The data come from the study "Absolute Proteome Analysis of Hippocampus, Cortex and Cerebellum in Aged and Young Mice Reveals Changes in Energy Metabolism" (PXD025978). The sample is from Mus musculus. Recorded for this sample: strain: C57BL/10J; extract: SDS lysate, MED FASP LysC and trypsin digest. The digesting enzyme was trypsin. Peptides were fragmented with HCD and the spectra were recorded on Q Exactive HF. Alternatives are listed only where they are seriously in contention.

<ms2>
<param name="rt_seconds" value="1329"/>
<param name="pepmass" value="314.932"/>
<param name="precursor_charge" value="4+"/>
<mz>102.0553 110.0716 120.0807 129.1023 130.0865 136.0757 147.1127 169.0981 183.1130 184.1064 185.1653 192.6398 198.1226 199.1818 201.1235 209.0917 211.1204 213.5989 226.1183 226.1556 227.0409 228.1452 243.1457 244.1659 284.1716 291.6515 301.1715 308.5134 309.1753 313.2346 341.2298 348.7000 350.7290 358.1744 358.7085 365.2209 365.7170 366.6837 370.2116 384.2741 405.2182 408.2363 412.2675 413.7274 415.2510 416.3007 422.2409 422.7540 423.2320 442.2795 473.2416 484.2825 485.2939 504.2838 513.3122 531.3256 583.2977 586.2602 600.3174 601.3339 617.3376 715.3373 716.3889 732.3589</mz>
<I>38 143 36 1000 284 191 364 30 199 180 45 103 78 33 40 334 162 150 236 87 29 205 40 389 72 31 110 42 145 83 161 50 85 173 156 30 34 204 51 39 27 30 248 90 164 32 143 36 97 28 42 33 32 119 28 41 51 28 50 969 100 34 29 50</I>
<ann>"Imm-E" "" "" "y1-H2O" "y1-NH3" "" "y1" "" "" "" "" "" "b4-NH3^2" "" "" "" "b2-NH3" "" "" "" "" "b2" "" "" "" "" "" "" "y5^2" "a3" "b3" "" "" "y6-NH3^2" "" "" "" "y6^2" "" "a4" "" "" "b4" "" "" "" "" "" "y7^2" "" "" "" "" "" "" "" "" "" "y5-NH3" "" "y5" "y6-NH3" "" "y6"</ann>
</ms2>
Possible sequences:
1. ARLALDERGQK | almost certain, 99%
Chemical formula: C52H93N19O17
Calculated monoisotopic mass: 1255.6997 Da
Explained intensity: 42%
Cleavages seen: 6 of 10
Source protein: Syntaxin-binding protein 5 (Stxbp5, Q8K400)
Protein positions: 1105-1115
Residues the ladder does not order: A1-R2, E7-Q10